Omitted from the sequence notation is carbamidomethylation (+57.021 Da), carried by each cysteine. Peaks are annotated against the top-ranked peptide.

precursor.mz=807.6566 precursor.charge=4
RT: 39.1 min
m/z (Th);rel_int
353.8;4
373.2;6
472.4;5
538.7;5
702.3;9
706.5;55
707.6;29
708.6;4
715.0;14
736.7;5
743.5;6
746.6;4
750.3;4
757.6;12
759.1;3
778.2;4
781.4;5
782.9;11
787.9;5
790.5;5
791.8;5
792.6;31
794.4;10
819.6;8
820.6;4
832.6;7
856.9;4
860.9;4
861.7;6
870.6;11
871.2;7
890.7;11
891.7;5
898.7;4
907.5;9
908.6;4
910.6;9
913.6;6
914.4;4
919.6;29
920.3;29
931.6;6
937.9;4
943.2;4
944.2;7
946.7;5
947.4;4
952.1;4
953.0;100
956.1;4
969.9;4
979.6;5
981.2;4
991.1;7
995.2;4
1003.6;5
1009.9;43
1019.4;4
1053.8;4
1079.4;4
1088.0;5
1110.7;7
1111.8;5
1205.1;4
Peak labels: none made
Best candidate: no reliable match
Observed mass: 3226.597 Da

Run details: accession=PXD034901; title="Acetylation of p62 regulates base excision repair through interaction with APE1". Sample organism: Homo sapiens. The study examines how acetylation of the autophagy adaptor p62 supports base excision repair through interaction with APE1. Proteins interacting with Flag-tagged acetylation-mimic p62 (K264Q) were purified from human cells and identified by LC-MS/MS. Conditions of this sample: material: cells; genotype: Flag-p62 K264Q (acetylation-mimic) expression; treatment: pull-down bait Flag-p62-K264Q; extract: Flag-M2 affinity purification. The protease here was trypsin. Instrument: LTQ Orbitrap Elite (fragmentation by CID). Low-resolution MS/MS; allow 0.5 m/z on fragment masses.